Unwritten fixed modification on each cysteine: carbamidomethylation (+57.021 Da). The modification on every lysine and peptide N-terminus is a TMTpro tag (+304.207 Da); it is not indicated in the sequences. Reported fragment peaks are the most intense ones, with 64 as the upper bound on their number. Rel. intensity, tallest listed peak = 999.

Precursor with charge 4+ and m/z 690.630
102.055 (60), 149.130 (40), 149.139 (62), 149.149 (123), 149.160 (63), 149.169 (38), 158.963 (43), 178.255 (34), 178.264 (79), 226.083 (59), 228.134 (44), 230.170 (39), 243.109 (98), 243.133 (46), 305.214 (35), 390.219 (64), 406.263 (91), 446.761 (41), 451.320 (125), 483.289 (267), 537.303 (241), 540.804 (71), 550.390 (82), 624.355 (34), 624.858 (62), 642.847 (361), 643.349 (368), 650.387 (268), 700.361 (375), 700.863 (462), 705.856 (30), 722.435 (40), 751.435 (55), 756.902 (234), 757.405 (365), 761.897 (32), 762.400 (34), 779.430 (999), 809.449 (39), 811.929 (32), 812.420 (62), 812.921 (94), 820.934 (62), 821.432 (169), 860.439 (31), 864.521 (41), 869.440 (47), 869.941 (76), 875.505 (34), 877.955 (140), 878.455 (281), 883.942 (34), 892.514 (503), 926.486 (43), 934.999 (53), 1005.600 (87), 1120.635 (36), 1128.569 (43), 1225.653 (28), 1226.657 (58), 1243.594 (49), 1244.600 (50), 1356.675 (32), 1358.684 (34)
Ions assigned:
* 451.320 = y1 +K
* 550.390 = y2 +V
* 722.435 = y4 +GD
* 483.289 = y6²⁺ +SR
* 540.804 = y7²⁺ +D
* 642.847 = y9²⁺ +GF
* 700.361 = y10²⁺ +D
* 756.902 = y11²⁺ +L
* 820.934 = y12²⁺ +Q
* 877.955 = y13²⁺ +N
* 406.263 = b1 +T
* 537.303 = b2 +M
* 650.387 = b3 +L
* 779.430 = b4 +E
* 892.514 = b5 +L
* 1005.600 = b6 +L
* 811.929 = y12-H2O²⁺
* 812.420 = y12-NH3²⁺
* 869.440 = y13-NH3²⁺
* 751.435 = a4
* 864.521 = a5
* 228.134 = internal LN
* 243.109 = internal NQ
* 243.133 = internal LE
* 102.055 = imm E
* 305.214 = intact tag
* 643.349 = y9²⁺ isotope
* 700.863 = y10²⁺ isotope
* 757.405 = y11²⁺ isotope
* 812.921 = y12-NH3²⁺ isotope
* 869.941 = y13-NH3²⁺ isotope
* 878.455 = y13²⁺ isotope
Best match: TMLELLNQLDGFDSRGDVK - 99%
Elemental formula: C108[13C]14H201N27[15N]4O38S
Monoisotopic mass: 2758.4821 Da
Intensity explained: 79%
Cleavages seen: 15 of 18
Protein: 26S proteasome regulatory subunit 4 (Psmc1, P62192)
Taxon: Mus musculus
Neutral mass: 2758.491 Da
Order taken from the database: G11-F12, S14-R15, G16-D17

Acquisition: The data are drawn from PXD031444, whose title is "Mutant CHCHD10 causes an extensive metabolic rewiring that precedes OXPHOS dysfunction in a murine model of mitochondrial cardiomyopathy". Biological source: Mus musculus. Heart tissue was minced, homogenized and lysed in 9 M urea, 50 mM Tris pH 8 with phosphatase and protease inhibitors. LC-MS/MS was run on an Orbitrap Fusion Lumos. Protease used: trypsin. For these measurements the instrument was Orbitrap Fusion Lumos and fragmentation was done by HCD.